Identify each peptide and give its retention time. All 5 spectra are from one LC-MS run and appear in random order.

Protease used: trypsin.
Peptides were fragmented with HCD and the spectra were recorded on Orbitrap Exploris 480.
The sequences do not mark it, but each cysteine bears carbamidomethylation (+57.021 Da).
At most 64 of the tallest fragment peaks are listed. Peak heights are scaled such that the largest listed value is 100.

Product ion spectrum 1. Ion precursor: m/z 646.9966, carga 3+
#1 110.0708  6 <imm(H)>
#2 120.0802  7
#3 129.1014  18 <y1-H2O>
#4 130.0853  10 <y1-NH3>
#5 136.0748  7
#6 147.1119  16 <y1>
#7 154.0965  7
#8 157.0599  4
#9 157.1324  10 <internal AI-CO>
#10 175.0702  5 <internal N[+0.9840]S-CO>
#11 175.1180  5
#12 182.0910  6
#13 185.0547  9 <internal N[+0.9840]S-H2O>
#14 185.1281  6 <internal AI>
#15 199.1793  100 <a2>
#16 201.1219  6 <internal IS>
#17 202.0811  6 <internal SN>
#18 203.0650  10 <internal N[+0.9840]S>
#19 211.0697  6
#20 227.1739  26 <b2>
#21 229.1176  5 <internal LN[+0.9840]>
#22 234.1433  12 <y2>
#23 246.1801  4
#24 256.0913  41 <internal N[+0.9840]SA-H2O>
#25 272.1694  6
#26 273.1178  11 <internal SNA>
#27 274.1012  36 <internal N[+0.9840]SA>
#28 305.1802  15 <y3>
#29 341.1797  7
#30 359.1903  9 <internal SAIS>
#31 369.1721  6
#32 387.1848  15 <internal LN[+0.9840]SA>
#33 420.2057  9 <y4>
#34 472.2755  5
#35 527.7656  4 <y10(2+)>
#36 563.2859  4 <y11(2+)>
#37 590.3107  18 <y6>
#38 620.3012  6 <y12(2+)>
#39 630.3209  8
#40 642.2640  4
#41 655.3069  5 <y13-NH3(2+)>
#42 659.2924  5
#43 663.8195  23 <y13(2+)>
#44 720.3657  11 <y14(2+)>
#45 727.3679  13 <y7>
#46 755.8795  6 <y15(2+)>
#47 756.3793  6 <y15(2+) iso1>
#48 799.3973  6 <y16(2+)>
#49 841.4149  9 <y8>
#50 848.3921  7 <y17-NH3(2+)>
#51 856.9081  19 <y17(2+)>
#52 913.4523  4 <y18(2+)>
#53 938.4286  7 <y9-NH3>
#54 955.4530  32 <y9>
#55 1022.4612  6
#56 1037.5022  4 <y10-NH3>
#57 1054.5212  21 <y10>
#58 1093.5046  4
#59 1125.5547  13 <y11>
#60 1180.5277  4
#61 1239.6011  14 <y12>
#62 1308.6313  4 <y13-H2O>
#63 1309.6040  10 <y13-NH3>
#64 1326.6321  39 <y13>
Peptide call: ILN[+0.9840]SAISNAVNNHGLDASK
Estimated confidence: 99%
tR = 36.6 min

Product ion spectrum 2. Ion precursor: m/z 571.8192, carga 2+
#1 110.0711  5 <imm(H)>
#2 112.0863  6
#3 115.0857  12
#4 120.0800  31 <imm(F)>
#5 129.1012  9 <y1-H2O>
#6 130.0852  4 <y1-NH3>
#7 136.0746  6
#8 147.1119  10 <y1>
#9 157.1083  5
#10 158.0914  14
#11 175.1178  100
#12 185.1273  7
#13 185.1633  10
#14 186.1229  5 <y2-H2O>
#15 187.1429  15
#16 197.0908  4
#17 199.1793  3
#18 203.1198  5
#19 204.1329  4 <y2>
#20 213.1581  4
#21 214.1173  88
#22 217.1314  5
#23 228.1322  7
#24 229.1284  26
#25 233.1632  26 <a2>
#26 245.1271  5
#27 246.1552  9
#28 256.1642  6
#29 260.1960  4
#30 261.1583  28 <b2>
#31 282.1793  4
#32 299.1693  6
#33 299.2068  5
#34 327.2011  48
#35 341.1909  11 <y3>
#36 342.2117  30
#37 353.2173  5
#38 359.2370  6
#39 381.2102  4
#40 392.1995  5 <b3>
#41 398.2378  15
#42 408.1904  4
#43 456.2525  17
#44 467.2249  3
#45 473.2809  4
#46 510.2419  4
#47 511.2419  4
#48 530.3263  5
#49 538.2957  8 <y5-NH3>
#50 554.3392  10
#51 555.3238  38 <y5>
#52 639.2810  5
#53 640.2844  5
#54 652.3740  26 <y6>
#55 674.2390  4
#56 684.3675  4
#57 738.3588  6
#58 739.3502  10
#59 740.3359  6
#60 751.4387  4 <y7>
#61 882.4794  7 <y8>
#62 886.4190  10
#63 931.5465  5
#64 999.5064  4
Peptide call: LFMVPTIHGK
Estimated confidence: 99%
tR = 46.9 min

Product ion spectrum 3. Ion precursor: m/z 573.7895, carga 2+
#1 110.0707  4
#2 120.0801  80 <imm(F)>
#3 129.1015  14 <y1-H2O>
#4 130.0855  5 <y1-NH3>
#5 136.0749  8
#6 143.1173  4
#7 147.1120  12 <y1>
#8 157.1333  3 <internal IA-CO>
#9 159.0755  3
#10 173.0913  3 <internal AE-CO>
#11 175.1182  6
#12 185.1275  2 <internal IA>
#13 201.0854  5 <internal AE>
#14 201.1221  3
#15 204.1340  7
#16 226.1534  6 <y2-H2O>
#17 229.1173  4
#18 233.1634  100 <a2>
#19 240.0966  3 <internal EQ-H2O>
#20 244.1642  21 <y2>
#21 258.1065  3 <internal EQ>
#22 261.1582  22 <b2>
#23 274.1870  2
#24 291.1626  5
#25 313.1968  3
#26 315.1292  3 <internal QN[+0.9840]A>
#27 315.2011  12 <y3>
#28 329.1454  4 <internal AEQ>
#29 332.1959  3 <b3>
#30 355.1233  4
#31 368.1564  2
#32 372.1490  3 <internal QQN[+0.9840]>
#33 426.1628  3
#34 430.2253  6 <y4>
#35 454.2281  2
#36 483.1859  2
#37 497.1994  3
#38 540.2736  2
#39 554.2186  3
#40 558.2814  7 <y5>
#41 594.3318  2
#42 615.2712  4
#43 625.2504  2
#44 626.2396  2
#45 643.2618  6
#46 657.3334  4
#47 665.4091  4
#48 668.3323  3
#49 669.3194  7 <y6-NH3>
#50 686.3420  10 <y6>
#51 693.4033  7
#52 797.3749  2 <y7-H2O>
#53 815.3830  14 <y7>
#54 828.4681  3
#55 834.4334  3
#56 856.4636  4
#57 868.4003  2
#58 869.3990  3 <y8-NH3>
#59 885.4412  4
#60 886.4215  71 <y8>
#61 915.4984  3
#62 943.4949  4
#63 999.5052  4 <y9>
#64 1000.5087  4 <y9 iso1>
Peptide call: FIAEQQN[+0.9840]APK
Estimated confidence: 99%
tR = 22.3 min

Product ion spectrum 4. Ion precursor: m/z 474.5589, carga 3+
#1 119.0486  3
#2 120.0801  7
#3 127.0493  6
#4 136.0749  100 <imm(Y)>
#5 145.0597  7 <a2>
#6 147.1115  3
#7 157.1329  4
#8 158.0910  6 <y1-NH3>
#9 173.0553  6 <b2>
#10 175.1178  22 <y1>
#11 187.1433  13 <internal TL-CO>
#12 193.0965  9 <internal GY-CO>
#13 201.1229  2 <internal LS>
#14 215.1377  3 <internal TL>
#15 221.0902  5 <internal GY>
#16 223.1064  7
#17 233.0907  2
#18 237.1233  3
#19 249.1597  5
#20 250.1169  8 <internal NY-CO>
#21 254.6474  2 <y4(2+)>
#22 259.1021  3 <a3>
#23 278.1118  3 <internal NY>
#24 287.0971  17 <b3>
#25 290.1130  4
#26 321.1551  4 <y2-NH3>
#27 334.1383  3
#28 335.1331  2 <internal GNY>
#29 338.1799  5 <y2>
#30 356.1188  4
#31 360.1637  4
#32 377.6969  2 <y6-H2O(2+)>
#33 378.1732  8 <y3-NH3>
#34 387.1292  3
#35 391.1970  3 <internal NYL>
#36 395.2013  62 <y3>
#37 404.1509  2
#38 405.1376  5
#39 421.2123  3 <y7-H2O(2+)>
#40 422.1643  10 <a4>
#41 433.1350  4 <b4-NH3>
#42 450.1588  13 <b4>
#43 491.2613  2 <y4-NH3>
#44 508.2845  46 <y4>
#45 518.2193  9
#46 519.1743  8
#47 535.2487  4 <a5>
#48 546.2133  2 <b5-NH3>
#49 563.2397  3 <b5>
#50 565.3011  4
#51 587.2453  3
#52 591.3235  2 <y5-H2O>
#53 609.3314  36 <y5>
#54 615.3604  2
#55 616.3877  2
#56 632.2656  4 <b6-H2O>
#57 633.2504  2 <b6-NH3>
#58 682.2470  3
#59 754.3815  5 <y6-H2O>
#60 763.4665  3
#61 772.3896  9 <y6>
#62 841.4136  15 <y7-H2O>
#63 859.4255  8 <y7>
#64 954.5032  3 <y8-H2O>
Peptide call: N[+0.9840]GNYLSYTLGYR
Estimated confidence: 95%
tR = 45.8 min

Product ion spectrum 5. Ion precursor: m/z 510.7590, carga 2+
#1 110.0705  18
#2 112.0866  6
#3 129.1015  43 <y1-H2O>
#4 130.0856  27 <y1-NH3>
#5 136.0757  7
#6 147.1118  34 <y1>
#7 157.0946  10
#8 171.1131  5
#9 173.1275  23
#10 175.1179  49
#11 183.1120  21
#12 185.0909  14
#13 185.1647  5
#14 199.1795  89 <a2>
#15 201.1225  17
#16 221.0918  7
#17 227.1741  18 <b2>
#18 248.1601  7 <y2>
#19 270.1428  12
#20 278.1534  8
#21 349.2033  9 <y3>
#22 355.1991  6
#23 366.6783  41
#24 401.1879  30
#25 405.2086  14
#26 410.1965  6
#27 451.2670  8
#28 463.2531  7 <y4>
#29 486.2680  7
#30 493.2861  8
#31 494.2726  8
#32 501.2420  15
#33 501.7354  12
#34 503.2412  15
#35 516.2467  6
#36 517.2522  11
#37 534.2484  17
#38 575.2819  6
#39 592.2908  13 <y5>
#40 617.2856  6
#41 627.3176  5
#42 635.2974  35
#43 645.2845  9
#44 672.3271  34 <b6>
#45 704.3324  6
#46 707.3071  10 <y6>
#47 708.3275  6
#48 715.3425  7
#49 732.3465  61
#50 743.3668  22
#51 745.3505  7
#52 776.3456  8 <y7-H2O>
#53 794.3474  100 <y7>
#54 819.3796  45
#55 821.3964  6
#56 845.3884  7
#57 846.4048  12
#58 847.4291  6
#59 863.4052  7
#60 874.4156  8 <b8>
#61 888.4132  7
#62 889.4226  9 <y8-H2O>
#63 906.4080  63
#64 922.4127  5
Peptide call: LLSDENTTK
Estimated confidence: 99%
tR = 16.9 min